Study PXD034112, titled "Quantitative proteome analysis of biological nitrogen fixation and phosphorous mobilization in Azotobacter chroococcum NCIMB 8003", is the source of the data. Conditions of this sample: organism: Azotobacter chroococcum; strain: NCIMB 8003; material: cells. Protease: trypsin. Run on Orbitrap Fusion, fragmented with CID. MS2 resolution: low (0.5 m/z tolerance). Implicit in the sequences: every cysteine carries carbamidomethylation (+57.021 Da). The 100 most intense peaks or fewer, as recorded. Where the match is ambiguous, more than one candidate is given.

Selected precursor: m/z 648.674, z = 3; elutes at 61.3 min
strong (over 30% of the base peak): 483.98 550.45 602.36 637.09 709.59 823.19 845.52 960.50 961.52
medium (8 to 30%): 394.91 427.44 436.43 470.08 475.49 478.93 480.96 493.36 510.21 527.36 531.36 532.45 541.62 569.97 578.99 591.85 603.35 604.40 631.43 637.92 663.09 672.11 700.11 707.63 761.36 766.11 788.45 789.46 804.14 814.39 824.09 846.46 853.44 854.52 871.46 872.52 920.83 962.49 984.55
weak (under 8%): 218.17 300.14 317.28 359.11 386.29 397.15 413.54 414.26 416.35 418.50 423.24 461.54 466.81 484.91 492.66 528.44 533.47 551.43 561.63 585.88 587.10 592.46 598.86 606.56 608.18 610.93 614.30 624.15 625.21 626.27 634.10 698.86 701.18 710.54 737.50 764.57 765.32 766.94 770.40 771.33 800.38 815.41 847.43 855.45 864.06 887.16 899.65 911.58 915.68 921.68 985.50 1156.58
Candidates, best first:
- NGQNLDKTIDGWADVVAK (very high)
Modified residues: none
Chemical formula: C84H134N24O29
Share of listed intensity explained: 65%
Bonds covered: 15 of 17
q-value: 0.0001
Residues whose order the peaks leave open: D6-T8
Assigned peaks:
218.17 y2
300.14 b3
317.28 y3
394.91 y7 2+
397.15 b4-NH3
414.26 b4
416.35 y4
436.43 b8 2+
480.96 y9 2+
483.98 b9-H2O 2+
510.21 b5-NH3
527.36 b5
531.36 y5
532.45 y5 isotope
550.45 b10 2+
569.97 b11-H2O 2+
578.99 b11 2+ or y11-H2O 2+
591.85 y16 3+
602.36 y6
603.35 y6 isotope
663.09 b12-H2O 2+
672.11 b12 2+
707.63 b13 2+
709.59 y13 2+
766.11 y14 2+
788.45 y7
789.46 y7 isotope
814.39 b15 2+
823.19 y15 2+
845.52 y8
846.46 y8 isotope
853.44 b8-H2O
854.52 b8-H2O isotope
864.06 b16 2+
871.46 b8
872.52 b8 isotope
887.16 y16 2+
899.65 b17 2+
915.68 y17 2+
960.50 y9
961.52 y9 isotope
984.55 b9
985.50 b9 isotope
1156.58 b11